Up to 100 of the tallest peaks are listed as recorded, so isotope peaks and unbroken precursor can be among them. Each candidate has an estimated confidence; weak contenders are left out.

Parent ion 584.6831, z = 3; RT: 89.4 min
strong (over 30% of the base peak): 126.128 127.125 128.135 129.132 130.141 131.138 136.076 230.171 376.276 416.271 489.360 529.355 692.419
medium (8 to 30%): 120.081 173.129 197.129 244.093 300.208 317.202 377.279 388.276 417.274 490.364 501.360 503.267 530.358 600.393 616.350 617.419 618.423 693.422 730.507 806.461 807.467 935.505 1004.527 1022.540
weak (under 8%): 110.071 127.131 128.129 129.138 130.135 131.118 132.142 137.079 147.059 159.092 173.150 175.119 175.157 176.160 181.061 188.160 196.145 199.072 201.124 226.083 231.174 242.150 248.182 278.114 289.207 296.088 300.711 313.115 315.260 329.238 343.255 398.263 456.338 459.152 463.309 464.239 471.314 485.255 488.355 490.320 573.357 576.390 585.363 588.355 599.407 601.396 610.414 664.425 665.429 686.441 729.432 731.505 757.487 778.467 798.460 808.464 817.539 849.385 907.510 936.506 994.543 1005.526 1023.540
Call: (tmt)-SVLYNESLQLK(tmt)
P(correct): 0.99
Mods: a TMT 6/10/11-plex tag on the N-terminus and a TMT 6/10/11-plex tag on K11 | Calculated monoisotopic mass: 1751.0235 Da | Mass error: +2.3 ppm | Matched intensity: 86% | Bond coverage: 10 of 10 | Protein match: E3 ubiquitin-protein ligase BRE1A (RNF20, Q5VTR2) | Location: 389-399 | Species: Homo sapiens | Cleavage: one end was not made by the enzyme | Order not fixed by the main ion series: none
Annotated peaks: b_3 (529.355), y_1 (376.276), immonium Y (136.076), y_2 (489.360), reporter ion (131.138), reporter ion (129.132), reporter ion (128.135), reporter ion (126.128), b_2 (416.271), reporter ion (127.125), reporter ion (130.141), b_4 (692.419), tag ion (230.171), y_3 (617.419), b_5 (806.461), b_3 13C (530.358), y_3-NH3 (600.393), b_1 (317.202), b_7-H2O (1004.527), b_4 13C (693.422), y_2 13C (490.364), y_1 13C (377.279), b_5 13C (807.467), a_2 (388.276), b_6 (935.505), internal SL-CO (173.129), y_4 (730.507), a_3 (501.360), internal NE (244.093), b_2 13C (417.274), y_3 13C (618.423), b_7 (1022.540), a_4 (664.425), y_3-NH3 13C (601.396), internal YN (278.114), internal LQ (242.150), internal NE-H2O (226.083), b_7-H2O 13C (1005.526), y_5 (817.539), a_6 (907.510), reporter ion (129.138), a_5 (778.467), reporter ion (127.131), b_7 13C (1023.540), b_6 13C (936.506), y_3-H2O (599.407), reporter ion (130.135), internal SL (201.124), reporter ion 13C (132.142), reporter ion (128.129), a_7 (994.543), tag ion 13C (231.174), a_1 (289.207), b_2-H2O (398.263), y_4 13C (731.505), b_5 13C2 (808.464), a_4 13C (665.429), immonium Y 13C (137.079)

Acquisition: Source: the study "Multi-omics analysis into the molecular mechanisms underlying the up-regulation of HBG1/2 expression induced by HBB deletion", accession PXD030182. Source organism: Homo sapiens. Sample details: strain: HUDEP2; material: cells; mixed conditions: wild type and HBB knockout. Protein cleavage by trypsin. These are HCD spectra acquired on LTQ Orbitrap.